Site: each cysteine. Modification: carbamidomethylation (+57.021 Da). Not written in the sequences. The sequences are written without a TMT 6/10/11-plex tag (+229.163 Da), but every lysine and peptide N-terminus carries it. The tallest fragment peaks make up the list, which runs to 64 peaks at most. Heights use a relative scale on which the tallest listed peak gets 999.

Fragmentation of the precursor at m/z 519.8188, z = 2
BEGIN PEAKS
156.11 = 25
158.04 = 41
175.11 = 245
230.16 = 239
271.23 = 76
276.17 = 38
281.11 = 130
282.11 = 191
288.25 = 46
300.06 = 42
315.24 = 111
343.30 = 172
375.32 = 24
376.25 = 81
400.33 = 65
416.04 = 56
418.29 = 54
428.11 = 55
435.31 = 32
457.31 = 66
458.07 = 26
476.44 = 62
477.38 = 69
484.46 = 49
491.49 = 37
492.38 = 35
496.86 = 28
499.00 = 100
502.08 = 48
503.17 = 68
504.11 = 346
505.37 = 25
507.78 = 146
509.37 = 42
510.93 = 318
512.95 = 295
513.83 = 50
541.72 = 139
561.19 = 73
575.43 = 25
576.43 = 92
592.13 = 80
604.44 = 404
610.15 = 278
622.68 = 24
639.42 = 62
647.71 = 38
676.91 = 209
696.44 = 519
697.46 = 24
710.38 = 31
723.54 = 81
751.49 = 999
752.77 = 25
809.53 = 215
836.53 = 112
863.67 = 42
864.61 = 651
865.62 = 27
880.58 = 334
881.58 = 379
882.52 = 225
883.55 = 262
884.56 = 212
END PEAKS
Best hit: LGGFFIR (prob. 99%)
Modifications: only the fixed ones
Calculated monoisotopic mass: 1037.6225 Da
Precursor mass error: +0.5 ppm
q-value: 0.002
Identified fragments: 175.11: y(1), 288.25: y(2), 435.31: y(3), 639.42: y(5), 696.44: y(6), 343.30: b(1), 400.33: b(2), 457.31: b(3), 604.44: b(4), 751.49: b(5), 864.61: b(6), 158.04: y(1)-NH3, 271.23: y(2)-NH3, 418.29: y(3)-NH3, 315.24: a(1), 576.43: a(4), 723.54: a(5), 836.53: a(6), 510.93: precursor-H2O 2+, 697.46: y(6) iso1, 865.62: b(6) iso1

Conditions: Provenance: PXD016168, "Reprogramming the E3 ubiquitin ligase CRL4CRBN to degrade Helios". Sample species: Homo sapiens. Recorded for this sample: run type: fraction series; strain: Jurkat; material: cells; health: T-cell acute lymphoblastic leukemia cell line; time: 4 hours; tmt channels: vehicle (DMSO) x3, ALV1 1 µM, ALV2 1 µM; fraction: 8. Peptides were produced with trypsin as the protease. Acquisition details: instrument Orbitrap Fusion Lumos, fragmentation CID. MS2 resolution: low (0.5 m/z tolerance).